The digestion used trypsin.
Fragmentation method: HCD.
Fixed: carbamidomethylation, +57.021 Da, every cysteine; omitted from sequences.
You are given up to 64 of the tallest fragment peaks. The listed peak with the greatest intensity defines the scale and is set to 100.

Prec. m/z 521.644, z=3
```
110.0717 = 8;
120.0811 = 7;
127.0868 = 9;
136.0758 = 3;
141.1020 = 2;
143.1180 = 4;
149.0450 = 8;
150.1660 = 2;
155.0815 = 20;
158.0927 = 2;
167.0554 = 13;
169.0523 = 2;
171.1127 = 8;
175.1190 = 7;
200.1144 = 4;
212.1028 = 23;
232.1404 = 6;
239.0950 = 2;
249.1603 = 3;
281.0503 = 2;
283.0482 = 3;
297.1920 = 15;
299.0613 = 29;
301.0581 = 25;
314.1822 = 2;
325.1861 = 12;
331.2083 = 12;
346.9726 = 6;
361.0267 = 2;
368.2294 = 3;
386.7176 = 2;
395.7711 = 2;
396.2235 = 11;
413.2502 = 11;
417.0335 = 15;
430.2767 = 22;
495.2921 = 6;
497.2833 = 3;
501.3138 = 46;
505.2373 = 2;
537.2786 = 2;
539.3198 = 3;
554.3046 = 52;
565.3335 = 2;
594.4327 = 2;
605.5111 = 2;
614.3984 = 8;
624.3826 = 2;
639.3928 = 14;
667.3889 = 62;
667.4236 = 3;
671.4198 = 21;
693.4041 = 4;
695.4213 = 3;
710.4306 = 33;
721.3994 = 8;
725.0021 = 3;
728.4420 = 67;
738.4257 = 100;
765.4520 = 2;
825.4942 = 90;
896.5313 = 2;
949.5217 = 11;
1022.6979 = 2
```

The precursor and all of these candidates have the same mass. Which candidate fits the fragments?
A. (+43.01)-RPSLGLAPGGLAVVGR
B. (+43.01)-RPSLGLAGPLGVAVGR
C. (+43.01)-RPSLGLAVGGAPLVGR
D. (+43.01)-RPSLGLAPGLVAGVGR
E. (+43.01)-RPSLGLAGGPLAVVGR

A, i.e. (+43.01)-RPSLGLAPGGLAVVGR.

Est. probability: 99%
Ion assignments: 127.0868: int(PG-CO) | 143.1180: int(LG-CO) | 155.0815: int(PG) | 158.0927: y1-NH3 | 171.1127: int(LG) | 175.1190: y1 | 200.1144: b1 | 212.1028: int(PGG) | 232.1404: y2 | 314.1822: y3-NH3 | 325.1861: int(PGGL) | 331.2083: y3 | 396.2235: int(PGGLA) | 413.2502: y9 2+ | 430.2767: y4 | 495.2921: int(PGGLAV) | 497.2833: b4 | 501.3138: y5 | 537.2786: b5-NH3 | 539.3198: int(PSLGLA) | 554.3046: b5 | 614.3984: y6 | 639.3928: a6 | 667.3889: b6 | 671.4198: y7 | 710.4306: a7 | 721.3994: b7-NH3 | 728.4420: y8 | 738.4257: b7 | 825.4942: y9 | 896.5313: y10 | 949.5217: b10